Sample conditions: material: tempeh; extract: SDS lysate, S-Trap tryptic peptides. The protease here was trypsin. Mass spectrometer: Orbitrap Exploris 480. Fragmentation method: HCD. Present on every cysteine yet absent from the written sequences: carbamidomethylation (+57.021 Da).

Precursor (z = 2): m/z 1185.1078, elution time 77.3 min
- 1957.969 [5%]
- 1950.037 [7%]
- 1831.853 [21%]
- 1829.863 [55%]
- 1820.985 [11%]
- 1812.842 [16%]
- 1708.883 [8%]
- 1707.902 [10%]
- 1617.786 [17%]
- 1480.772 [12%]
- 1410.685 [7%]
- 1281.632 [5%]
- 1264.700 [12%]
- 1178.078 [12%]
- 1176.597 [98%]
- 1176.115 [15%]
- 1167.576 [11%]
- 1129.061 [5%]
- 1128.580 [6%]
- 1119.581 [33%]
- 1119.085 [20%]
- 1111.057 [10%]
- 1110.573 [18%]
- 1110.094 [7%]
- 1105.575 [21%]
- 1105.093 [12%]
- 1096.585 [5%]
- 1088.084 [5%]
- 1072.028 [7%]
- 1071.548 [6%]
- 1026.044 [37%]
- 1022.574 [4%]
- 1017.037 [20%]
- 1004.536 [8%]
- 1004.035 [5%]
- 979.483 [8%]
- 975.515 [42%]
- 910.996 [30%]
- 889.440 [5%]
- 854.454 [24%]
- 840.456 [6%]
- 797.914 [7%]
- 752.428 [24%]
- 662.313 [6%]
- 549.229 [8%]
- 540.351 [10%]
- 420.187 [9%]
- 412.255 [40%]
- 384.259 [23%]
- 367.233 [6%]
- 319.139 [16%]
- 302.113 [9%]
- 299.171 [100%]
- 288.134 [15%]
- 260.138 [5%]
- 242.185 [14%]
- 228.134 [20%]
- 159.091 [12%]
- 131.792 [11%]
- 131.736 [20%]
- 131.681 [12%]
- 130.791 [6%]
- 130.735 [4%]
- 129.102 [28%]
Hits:
#1 LNALKPDNRIESEGGLIETWN - very strong
Precursor mass error: -0.5 ppm; Intensity explained: 75%; Cleavages seen: 14 of 20
Matched peaks:
- 1957.969 [5%] y17
- 1950.037 [7%] b18
- 1831.853 [21%] ?
- 1829.863 [55%] y16
- 1820.985 [11%] b17
- 1812.842 [16%] y16-NH3
- 1708.883 [8%] ?
- 1707.902 [10%] b16
- 1617.786 [17%] y14
- 1480.772 [12%] b13
- 1410.685 [7%] ?
- 1281.632 [5%] ?
- 1264.700 [12%] b11
- 1178.078 [12%] ?
- 1176.597 [98%] parent-NH3++
- 1176.115 [15%] ?
- 1167.576 [11%] ?
- 1129.061 [5%] ?
- 1128.580 [6%] ?
- 1119.581 [33%] b20++ M+1
- 1119.085 [20%] b20++
- 1111.057 [10%] ?
- 1110.573 [18%] b20-NH3++
- 1110.094 [7%] ?
- 1105.575 [21%] ?
- 1105.093 [12%] ?
- 1096.585 [5%] ?
- 1088.084 [5%] ?
- 1072.028 [7%] ?
- 1071.548 [6%] y19++
- 1026.044 [37%] b19++
- 1022.574 [4%] b9
- 1017.037 [20%] b19-H2O++
- 1004.536 [8%] ?
- 1004.035 [5%] ?
- 979.483 [8%] y17++
- 975.515 [42%] b18++
- 910.996 [30%] b17++
- 889.440 [5%] y8
- 854.454 [24%] b16++
- 840.456 [6%] ?
- 797.914 [7%] b15++
- 752.428 [24%] b7
- 662.313 [6%] y5
- 549.229 [8%] y4
- 540.351 [10%] b5
- 420.187 [9%] y3
- 412.255 [40%] b4
- 384.259 [23%] a4
- 367.233 [6%] ?
- 319.139 [16%] y2
- 302.113 [9%] y2-NH3
- 299.171 [100%] b3
- 288.134 [15%] int(TW)
- 260.138 [5%] int(TW-CO)
- 242.185 [14%] int(LK)
- 228.134 [20%] b2
- 159.091 [12%] imm. W
- 131.792 [11%] ?
- 131.736 [20%] ?
- 131.681 [12%] ?
- 130.791 [6%] ?
- 130.735 [4%] ?
- 129.102 [28%] ?